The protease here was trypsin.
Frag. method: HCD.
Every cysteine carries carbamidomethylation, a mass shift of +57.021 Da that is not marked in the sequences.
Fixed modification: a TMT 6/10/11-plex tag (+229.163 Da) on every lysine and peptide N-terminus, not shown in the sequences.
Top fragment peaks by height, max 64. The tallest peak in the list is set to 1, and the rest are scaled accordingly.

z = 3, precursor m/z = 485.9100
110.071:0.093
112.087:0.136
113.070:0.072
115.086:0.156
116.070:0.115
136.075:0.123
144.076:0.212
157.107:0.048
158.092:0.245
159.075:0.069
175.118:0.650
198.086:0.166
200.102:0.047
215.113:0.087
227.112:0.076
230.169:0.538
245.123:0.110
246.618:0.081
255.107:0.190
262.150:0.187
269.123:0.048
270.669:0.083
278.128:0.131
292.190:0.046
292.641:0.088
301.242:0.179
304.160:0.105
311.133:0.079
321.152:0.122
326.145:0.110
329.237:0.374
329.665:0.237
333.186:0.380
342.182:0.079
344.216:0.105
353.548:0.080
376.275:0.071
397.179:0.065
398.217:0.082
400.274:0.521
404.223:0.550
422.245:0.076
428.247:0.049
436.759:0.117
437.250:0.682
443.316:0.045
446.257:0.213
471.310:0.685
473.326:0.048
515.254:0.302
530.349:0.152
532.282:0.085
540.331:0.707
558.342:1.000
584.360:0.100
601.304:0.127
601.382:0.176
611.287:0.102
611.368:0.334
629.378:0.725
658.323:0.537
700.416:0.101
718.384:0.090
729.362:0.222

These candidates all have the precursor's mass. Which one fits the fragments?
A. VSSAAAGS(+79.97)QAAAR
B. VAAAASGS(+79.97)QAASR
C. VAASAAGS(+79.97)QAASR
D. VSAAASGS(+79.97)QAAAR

C.

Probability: 0.99
Assignments:
ion	m/z
imm. R-NH3	112.087
y1-H2O	157.107
y1-NH3	158.092
internal AS	159.075
y1	175.118
internal QA	200.102
whole tag	230.169
y2-NH3	245.123
y2	262.150
a1	301.242
b1	329.237
y7-H3PO4²⁺	329.665
y3	333.186
b2	400.274
y4	404.223
a3	443.316
b3	471.310
y5-NH3	515.254
a4	530.349
y5	532.282
b4-H2O	540.331
b4	558.342
y6-H3PO4	601.304
a5	601.382
b5-H2O	611.368
b5	629.378
y7-H3PO4	658.323
b6	700.416
y8-H3PO4	729.362